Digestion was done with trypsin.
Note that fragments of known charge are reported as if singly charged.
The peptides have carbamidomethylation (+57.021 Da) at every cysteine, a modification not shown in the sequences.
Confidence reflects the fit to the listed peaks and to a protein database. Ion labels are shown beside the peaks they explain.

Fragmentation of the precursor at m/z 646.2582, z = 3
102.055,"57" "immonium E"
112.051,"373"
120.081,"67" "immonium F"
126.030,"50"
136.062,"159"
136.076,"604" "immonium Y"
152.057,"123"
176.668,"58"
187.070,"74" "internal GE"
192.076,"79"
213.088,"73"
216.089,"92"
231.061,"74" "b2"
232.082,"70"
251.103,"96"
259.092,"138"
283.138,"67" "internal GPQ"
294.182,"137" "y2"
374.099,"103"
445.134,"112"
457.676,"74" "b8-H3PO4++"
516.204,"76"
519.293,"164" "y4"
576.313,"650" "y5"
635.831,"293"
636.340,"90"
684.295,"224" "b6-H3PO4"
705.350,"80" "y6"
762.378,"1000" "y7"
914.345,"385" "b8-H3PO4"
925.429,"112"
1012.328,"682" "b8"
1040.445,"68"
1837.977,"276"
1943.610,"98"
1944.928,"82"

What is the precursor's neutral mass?
It is 1935.753 Da, since (m/z − 1.00728) × 3 gives that value.

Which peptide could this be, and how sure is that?
- DDRDS[+79.9663]LDDYGEGPQFK (near certain)

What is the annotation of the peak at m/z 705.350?
The signal at m/z 705.350 is annotated y6: the last 6 residues (EGPQFK), charge 1+.

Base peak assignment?
The peak at m/z 762.378 belongs to y7, i.e. the last 7 residues (GEGPQFK), charge 1+.